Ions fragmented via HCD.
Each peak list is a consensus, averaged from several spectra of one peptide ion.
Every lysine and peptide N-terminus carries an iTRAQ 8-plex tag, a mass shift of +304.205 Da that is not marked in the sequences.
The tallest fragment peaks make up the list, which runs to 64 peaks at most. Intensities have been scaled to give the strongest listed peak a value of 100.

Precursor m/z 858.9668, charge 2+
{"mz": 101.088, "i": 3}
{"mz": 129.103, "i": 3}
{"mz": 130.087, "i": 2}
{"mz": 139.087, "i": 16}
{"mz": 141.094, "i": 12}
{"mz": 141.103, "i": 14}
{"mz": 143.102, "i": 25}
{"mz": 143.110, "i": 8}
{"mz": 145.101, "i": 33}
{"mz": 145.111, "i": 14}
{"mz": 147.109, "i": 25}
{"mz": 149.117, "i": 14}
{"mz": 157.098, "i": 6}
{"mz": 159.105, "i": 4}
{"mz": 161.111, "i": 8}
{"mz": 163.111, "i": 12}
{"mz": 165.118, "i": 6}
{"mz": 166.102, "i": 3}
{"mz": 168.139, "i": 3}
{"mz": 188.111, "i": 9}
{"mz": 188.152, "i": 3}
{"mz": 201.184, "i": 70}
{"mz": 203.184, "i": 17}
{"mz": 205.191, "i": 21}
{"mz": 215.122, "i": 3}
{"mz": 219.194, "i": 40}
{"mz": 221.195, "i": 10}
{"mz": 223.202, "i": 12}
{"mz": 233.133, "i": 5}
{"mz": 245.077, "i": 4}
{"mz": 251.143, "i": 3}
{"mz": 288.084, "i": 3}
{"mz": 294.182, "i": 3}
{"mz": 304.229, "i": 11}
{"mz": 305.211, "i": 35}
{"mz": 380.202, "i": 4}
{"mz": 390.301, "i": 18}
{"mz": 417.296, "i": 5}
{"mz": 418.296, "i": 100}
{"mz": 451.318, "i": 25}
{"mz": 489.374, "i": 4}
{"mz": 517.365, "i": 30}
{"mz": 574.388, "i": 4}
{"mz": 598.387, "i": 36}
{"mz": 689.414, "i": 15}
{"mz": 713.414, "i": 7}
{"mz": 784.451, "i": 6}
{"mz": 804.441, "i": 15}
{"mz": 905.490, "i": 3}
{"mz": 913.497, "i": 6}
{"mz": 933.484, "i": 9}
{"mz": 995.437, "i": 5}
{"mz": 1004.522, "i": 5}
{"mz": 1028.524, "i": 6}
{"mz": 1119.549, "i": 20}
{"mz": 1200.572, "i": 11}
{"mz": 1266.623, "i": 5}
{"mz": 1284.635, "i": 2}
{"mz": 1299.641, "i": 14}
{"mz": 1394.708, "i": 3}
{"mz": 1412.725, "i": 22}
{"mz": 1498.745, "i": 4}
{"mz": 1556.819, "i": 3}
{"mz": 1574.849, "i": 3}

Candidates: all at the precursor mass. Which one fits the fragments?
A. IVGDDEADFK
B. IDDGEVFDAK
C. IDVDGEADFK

Choice A (IVGDDEADFK). Matches (b and y ions) = 17 for A, 6 for B and 12 for C.

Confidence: almost certain
Annotation:
288.08	int. GDD
305.21	whole tag
390.30	a1
418.30	b1
451.32	y1
489.37	a2
517.37	b2
574.39	b3
598.39	y2
689.41	b4
713.41	y3
784.45	y4
804.44	b5
905.49	a6
913.50	y5
933.48	b6
1004.52	b7
1028.52	y6
1119.55	b8
1200.57	y8
1266.62	b9
1299.64	y9